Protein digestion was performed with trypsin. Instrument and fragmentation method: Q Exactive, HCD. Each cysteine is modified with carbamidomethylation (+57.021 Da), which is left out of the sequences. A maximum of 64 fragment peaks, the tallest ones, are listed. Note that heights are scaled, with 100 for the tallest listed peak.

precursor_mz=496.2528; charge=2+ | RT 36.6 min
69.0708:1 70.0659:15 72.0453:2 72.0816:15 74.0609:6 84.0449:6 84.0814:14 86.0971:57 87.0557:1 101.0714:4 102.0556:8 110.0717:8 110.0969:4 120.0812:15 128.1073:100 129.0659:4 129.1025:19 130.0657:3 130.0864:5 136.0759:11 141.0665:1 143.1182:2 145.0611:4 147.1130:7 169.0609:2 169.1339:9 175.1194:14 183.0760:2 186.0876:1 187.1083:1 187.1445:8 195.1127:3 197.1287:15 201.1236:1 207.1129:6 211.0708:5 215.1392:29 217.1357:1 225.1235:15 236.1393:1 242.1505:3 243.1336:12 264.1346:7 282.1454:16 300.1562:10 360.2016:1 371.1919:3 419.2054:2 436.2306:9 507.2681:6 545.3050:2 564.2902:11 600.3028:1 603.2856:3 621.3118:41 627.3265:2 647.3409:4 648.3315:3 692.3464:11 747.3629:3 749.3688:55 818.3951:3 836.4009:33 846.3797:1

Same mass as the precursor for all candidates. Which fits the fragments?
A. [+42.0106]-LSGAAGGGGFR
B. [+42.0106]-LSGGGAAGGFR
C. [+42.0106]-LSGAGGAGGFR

C, i.e. [+42.0106]-LSGAGGAGGFR.

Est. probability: 85%
Peaks accounted for:
175.1194,y_1
436.2306,y_4
507.2681,y_5
564.2902,y_6
621.3118,y_7
692.3464,y_8
749.3688,y_9
836.4009,y_10
243.1336,b_2
300.1562,b_3
371.1919,b_4
419.2054,y_4-NH3
818.3951,y_10-H2O
225.1235,b_2-H2O
282.1454,b_3-H2O
128.1073,a_1
215.1392,a_2
101.0714,int(GA-CO)
129.0659,int(GA)
145.0611,int(SG)
186.0876,int(GAG)
86.0971,imm(L/I)
120.0812,imm(F)